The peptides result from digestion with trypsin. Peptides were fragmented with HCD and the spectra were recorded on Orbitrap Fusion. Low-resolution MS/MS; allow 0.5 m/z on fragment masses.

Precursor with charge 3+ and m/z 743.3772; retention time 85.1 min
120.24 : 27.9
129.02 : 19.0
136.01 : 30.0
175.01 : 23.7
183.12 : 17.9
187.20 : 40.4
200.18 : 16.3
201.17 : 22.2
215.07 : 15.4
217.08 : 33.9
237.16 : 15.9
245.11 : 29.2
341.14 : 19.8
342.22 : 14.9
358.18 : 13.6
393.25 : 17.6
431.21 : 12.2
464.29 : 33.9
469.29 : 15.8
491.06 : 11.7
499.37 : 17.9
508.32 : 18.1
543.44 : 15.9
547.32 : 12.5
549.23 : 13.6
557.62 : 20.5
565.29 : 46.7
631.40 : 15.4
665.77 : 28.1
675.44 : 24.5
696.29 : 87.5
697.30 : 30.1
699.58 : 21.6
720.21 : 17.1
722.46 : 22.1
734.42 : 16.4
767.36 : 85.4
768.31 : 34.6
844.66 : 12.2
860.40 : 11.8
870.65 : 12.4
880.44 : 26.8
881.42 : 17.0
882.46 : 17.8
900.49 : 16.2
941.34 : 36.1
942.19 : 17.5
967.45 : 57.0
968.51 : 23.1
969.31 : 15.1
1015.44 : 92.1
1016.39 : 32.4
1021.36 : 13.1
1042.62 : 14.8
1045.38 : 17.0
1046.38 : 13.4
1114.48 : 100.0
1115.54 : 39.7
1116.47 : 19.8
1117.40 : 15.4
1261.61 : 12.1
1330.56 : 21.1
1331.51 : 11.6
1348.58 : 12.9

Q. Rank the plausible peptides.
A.
1) RLAQTNSEDVFSLAMTAFAR, near certain, 99%

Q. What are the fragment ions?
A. y1 (175.01) | y3 (393.25) | y4 (464.29) | y5 (565.29) | y6 (696.29) | y7 (767.36) | y8 (880.44) | y9 (967.45) | b2(2+) (136.01) | b3 (341.14) | b4 (469.29) | b8 (900.49) | b9 (1015.44) | b9(2+) (508.32) | b11 (1261.61) | b11(2+) (631.40) | b12 (1348.58) | y5-H2O (547.32) | b12-H2O (1330.56) | b12-H2O(2+) (665.77) | b13-H2O(2+) (722.46) | a1 (129.02) | y10(2+) or b10(2+) (557.62) | y10 or b10 (1114.48) | y6 M+1 (697.30) | y7 M+1 (768.31) | y8 M+1 (881.42) | y9 M+1 (968.51) | b9 M+1 (1016.39) | b12-H2O M+1 (1331.51)